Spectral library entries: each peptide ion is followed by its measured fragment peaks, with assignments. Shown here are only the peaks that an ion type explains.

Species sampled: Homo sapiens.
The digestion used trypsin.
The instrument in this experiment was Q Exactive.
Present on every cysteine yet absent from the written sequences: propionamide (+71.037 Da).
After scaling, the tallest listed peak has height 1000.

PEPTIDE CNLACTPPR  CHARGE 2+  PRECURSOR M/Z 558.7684
70.066 : 565 [P immonium]
74.060 : 238 [T immonium]
86.097 : 1000 [L/I immonium]
147.058 : 375 [a1]
175.119 : 624 [y1]
289.095 : 380 [b2]
369.222 : 327 [y3]
402.180 : 238 [b3]
470.271 : 139 [y4]
644.318 : 341 [y5]
715.354 : 317 [y6]
Estimated probability: 0.99

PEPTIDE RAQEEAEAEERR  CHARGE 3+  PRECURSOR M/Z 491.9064
84.045 : 15 [E-H2O immonium]
102.055 : 70 [E immonium]
112.087 : 35 [R-NH3 immonium]
157.108 : 14 [y1-H2O]
175.119 : 62 [y1]
230.635 : 62 [y3^2]
330.675 : 55 [y5^2]
331.220 : 97 [y2]
485.247 : 20 [b4]
485.899 : 14 [precursor-H2O^3]
486.232 : 61 [precursor-NH3^3]
659.311 : 15 [y11^2]
860.423 : 33 [y7]
1473.704 : 1000 [precursor]
Estimated probability: 0.99

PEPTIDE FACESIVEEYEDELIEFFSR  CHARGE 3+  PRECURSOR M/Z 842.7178
72.081 : 207 [V immonium]
84.045 : 147 [E-H2O immonium]
86.097 : 1000 [L/I immonium]
102.055 : 438 [E immonium]
120.081 : 246 [F immonium]
136.076 : 752 [Y immonium]
175.119 : 139 [y1]
191.118 : 41 [a2]
199.072 : 44 [internal-ES-H2O]
199.180 : 56 [internal-LI-CO]
201.125 : 34 [internal-SI]
215.140 : 35 [internal-EL-CO]
217.081 : 35 [internal-ES]
219.113 : 45 [b2]
227.066 : 60 [internal-ED-H2O]
227.176 : 34 [internal-LI]
229.118 : 75 [internal-VE]
241.082 : 35 [internal-EE-H2O]
243.134 : 78 [internal-EL]
245.077 : 191 [internal-ED]
245.125 : 34 [y2-NH3]
259.092 : 95 [internal-EE]
262.151 : 263 [y2]
265.118 : 69 [internal-EY-CO]
275.102 : 30 [internal-EY-H2O]
293.113 : 118 [internal-EY]
304.096 : 39 [internal-CE]
358.162 : 80 [internal-VEE]
373.118 : 36 [internal-CES-H2O]
391.128 : 30 [internal-CES]
393.157 : 56 [b3]
408.140 : 94 [internal-YED]
409.219 : 238 [y3]
522.201 : 27 [b4]
537.185 : 48 [internal-EYED]
556.288 : 377 [y4]
591.223 : 26 [b5-H2O]
685.331 : 411 [y5]
704.307 : 40 [b6-H2O]
722.318 : 34 [b6]
798.414 : 228 [y6]
911.501 : 40 [y7]
950.430 : 23 [b8]
Estimated probability: 0.99

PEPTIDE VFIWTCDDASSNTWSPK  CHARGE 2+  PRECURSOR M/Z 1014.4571
72.081 : 149 [V immonium]
74.060 : 23 [T immonium]
84.081 : 54 [K-NH3 immonium]
86.097 : 442 [L/I immonium]
120.081 : 204 [F immonium]
129.102 : 80 [y1-H2O]
130.086 : 32 [y1-NH3]
147.112 : 71 [y1]
159.091 : 279 [W immonium]
185.092 : 26 [internal-SP]
219.149 : 384 [a2]
226.154 : 50 [y2-H2O]
233.165 : 28 [internal-FI-CO]
244.165 : 252 [y2]
247.144 : 1000 [b2]
260.139 : 27 [internal-WT-CO]
261.159 : 34 [internal-FI]
270.122 : 11 [internal-WT-H2O]
272.176 : 81 [internal-IW-CO]
288.134 : 56 [internal-WT]
300.170 : 83 [internal-IW]
331.197 : 190 [y3]
360.153 : 19 [internal-ASSN]
360.228 : 220 [b3]
383.206 : 11 [internal-IWT-H2O]
401.217 : 28 [internal-IWT]
517.274 : 27 [y4]
518.308 : 26 [a4]
546.304 : 56 [b4]
647.357 : 12 [b5]
819.389 : 12 [y7]
Estimated probability: 0.99